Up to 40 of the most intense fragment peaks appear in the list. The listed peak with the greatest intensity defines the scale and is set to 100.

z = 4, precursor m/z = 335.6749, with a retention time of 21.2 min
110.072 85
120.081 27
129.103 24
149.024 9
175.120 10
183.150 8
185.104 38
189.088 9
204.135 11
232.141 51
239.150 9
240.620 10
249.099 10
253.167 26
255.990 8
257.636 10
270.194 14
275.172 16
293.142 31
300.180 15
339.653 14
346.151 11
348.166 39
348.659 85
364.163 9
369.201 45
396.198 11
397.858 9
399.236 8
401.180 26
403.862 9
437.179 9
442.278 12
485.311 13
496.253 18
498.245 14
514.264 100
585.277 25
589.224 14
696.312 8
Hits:
- LREDLQSEHGR	secure
PTMs: none
Theoretical neutral mass: 1338.6640 Da
Cleavages seen: 8 of 10
Protein: Pericentrin (PCNT, O95613)
Taxon: Homo sapiens
Residues the ladder does not order: L1-R2, L5-Q6
Matched peaks:
110.072 85 immonium H
120.081 27 ?
129.103 24 ?
149.024 9 ?
175.120 10 y1
183.150 8 ?
185.104 38 y3++
189.088 9 ?
204.135 11 ?
232.141 51 y2
239.150 9 ?
240.620 10 y4-H2O++
249.099 10 ?
253.167 26 b2-NH3
255.990 8 ?
257.636 10 b4++
270.194 14 b2
275.172 16 ?
293.142 31 y5++
300.180 15 ?
339.653 14 ?
346.151 11 ?
348.166 39 y6-H2O++
348.659 85 y6-NH3++
364.163 9 ?
369.201 45 y3
396.198 11 ?
397.858 9 ?
399.236 8 b3
401.180 26 int. RED
403.862 9 ?
437.179 9 ?
442.278 12 ?
485.311 13 ?
496.253 18 b4-H2O
498.245 14 y4
514.264 100 b4
585.277 25 y5
589.224 14 ?
696.312 8 y6-NH3

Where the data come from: The specimen is from Homo sapiens. Protein digestion was performed with trypsin. The peptide ions were fragmented by HCD.